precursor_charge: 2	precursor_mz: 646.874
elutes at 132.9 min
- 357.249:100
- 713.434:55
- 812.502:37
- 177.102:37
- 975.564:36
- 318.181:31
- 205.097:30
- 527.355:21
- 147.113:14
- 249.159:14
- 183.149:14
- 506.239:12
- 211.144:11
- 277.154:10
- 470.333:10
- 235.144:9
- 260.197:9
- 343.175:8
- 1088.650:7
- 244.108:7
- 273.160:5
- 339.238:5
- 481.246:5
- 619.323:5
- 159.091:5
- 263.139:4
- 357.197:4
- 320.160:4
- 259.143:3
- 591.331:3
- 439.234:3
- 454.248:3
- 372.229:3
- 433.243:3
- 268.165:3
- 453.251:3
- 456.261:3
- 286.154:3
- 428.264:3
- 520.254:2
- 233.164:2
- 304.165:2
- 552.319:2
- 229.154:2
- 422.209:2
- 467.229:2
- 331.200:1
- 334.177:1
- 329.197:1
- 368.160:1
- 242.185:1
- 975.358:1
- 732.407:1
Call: GFIYVWGLPLK
Confidence in the match: firm, 99%
Elemental formula: C67H97N13O13
Monoisotopic mass: 1291.7329 Da
Backbone bonds with an ion: 9 of 10
Protein match: Argininosuccinate synthase (argG, R9T6B4)
Location: 392-402
Labelled peaks: {"y1": 147.113, "y2": 260.197, "y3": 357.249, "y4": 470.333, "y5": 527.355, "y6": 713.434, "y7": 812.502, "y8": 975.564, "y9": 1088.650, "b2": 205.097, "b3": 318.181, "b4": 481.246, "y2-18": 242.185, "y3-18": 339.238, "a2": 177.102, "a4": 453.251, "int(LP-28)": 183.149, "int(LP)": 211.144, "int(YV-28)": 235.144, "int(WG)": 244.108, "int(IY-28)": 249.159, "int(YV)": 263.139, "int(GLP)": 268.165, "int(IY)": 277.154, "int(VW)": 286.154, "int(VWG)": 343.175, "int(WGLP)": 454.248, "int(VWGL)": 456.261, "int(YVWG)": 506.239, "immonium W": 159.091}

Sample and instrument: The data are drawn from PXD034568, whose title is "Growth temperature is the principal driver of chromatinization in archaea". The study asks what drives the large variation in nucleoid-associated protein (NAP) abundance across archaea, combining phylogenomics with quantitative proteomics. This deposit holds whole-cell extract proteomes of Methanomassiliicoccus luminyensis, used to measure relative NAP investment as a fraction of total protein. Protease: trypsin. Instrument = Q Exactive; fragmentation = HCD.